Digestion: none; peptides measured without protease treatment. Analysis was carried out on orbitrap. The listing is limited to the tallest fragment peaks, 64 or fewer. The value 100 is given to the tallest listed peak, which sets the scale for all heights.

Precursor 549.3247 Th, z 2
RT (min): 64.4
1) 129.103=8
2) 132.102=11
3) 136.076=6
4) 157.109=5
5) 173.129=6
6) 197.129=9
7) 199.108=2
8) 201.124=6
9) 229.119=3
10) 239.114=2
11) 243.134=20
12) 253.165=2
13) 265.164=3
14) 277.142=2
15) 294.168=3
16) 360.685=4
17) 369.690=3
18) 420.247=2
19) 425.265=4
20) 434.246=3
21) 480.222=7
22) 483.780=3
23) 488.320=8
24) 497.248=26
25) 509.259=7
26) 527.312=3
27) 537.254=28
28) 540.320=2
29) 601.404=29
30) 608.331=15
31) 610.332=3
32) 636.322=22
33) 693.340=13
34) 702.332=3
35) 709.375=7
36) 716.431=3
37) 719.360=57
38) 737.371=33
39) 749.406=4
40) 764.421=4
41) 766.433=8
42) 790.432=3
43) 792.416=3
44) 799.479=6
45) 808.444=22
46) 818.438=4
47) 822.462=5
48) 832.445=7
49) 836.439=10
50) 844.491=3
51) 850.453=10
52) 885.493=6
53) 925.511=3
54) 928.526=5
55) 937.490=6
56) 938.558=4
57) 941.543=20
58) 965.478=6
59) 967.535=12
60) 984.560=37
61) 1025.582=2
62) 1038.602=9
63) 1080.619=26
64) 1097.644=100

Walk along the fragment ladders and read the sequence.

The precursor appears at m/z 549.3247 with charge 2+; its neutral mass is 1096.635 Da.

y-ion ladder, read starting at the C-terminus, from H2O plus a proton (19.018):
y1 132.102: +113.084 = L/I
y ion 488.320: +356.218 = a gap of unknown composition
y ion 601.404: +113.084 = L/I
y ion 716.431: +115.027 = D
y ion 844.491: +128.060 = Q
y ion 941.543: +97.052 = P
What is left from the last y ion to MH+: 156.10 = R

From the N-terminus, the b series, with one proton (1.007) as its origin:
b ion 497.248: +496.241 = a gap of unknown composition
b ion 610.332: +113.084 = L/I
b ion 766.433: +156.101 = R
Delta (MH+ - H2O - last b): 313.20 = a gap of unknown composition

Joining the ladders at b 766.433 and y 132.102: 200.11 = possibly L/I + S, or T + V

Result: RPQDLR{200.11}L, incomplete where a mass is shown. I and L are not distinguished.

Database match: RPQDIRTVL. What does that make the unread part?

TV weighs 200.116, for the gap of 200.11.
Total: 1096.635 Da calculated, 1096.635 Da from the precursor.

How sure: 99%
Peak assignments:
| m/z | ion |
|---|---|
| 132.10 | y1 |
| 434.25 | b7 2+ |
| 480.22 | b4-NH3 |
| 483.78 | b8 2+ |
| 488.32 | y4 |
| 497.25 | b4 |
| 540.32 | p-H2O 2+ |
| 601.40 | y5 |
| 610.33 | b5 |
| 716.43 | y6 |
| 749.41 | b6-NH3 |
| 766.43 | b6 |
| 844.49 | y7 |
| 850.45 | b7-NH3 |
| 941.54 | y8 |
| 1097.64 | p |